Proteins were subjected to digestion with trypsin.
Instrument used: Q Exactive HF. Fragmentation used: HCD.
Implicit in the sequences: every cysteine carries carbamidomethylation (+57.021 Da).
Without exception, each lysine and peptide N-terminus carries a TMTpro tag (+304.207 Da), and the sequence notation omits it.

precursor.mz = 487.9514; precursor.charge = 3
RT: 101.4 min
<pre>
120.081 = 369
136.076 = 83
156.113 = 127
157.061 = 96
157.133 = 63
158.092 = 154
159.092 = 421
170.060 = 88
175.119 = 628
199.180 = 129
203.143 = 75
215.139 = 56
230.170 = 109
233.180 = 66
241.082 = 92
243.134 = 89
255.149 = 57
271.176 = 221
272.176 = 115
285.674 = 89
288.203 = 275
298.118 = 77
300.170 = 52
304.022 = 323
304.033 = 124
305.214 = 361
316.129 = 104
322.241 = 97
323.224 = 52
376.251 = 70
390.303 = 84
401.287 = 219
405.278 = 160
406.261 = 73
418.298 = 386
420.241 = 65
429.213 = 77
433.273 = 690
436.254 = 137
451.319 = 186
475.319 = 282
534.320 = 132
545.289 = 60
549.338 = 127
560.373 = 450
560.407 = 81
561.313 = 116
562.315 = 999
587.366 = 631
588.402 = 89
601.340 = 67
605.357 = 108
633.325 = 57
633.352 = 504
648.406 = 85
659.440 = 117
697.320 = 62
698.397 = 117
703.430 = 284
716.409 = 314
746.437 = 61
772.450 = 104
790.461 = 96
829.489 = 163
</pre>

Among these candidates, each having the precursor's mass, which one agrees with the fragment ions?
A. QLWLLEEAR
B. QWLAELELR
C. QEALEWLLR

C. Match counts for b and y ions: 2 for A, 3 for B and 10 for C.

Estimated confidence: almost certain
What each peak is: 158.092 y(1)-NH3 | 159.092 immonium W | 175.119 y(1) | 215.139 int. LE-CO | 243.134 int. LE | 271.176 y(2)-NH3 | 272.176 int. WL-CO | 285.674 y(4)-NH3^2 | 288.203 y(2) | 298.118 int. EW-H2O | 300.170 int. WL | 305.214 tag ion | 316.129 int. EW | 401.287 y(3) | 405.278 a(1) | 429.213 int. LEW | 433.273 b(1) | 534.320 a(2) | 545.289 b(2)-NH3 | 562.315 b(2) | 587.366 y(4) | 605.357 a(3) | 633.352 b(3) | 698.397 y(5)-H2O | 716.409 y(5) | 746.437 b(4) | 829.489 y(6)